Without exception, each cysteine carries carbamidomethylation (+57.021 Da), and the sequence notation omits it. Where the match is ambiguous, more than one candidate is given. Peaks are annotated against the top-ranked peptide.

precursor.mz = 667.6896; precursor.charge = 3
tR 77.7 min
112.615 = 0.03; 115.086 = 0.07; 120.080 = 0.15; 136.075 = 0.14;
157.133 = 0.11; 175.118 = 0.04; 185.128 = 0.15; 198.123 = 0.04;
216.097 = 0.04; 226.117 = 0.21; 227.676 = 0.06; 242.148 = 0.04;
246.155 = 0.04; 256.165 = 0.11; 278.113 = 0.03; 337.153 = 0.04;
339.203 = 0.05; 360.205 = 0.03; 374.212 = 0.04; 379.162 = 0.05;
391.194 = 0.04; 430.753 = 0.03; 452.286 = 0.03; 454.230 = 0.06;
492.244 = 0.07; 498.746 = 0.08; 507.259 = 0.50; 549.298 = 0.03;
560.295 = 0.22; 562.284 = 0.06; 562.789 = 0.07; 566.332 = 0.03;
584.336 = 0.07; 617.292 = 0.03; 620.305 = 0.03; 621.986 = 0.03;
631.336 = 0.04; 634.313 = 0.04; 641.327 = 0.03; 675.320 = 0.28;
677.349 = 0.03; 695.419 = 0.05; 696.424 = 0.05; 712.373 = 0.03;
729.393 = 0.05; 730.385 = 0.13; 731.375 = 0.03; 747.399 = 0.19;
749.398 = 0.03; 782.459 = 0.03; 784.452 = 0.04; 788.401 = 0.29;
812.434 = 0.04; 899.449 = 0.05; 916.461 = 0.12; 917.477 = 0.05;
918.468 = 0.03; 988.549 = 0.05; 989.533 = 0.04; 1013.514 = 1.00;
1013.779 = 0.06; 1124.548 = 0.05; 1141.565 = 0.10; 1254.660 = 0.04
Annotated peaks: y(1)+ (175.118), y(2)+ (246.155), y(3)+ (374.212), y(4)+ (560.295), y(5)+ (675.320), y(6)+ (788.401), y(7)+ (916.461), y(8)+ (1013.514), y(8)++ (507.259), y(9)+ (1141.565), y(10)+ (1254.660), b(2)+ (185.128), b(3)+ (256.165), b(6)+ (584.336), b(7)+ (747.399), b(9)+ (988.549), y(8)-NH3++ (498.746), y(9)-NH3+ (1124.548), y(9)-H2O++ (562.284), b(5)-H2O+ (452.286), b(6)-H2O+ (566.332), b(7)-H2O+ (729.393), a(2)+ (157.133), int QP-CO (198.123), int TN (216.097), int QP (226.117), int LQ (242.148), int NY (278.113), int LQP (339.203), int TNY (379.162), int NYL (391.194), int PQLD (454.230), int LTNY (492.244), imm(Y) (136.075), y(9)-H2O++ isotope (562.789)
What it could be:
1. LAALTNYLQPQLDWQAR - 0.99
Formula: C91H141N25O26; Mass error: -0.5 ppm; Cleavages seen: 13 of 16; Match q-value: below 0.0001; From protein: Transport and Golgi organization protein 2 homolog (TANGO2, Q6ICL3); Organism: Homo sapiens; Measured neutral mass: 2000.047 Da; Residues the ladder does not order: L1-A2, L4-N6

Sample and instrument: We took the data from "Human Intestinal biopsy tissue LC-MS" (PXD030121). The sample derives from Homo sapiens. Recorded for this sample: material: colon biopsy tissue; clinical group: severe ulcerative colitis; treatment: none (no infliximab history). The sample was digested using trypsin. Fragmentation by HCD; spectra measured on Orbitrap Exploris 480.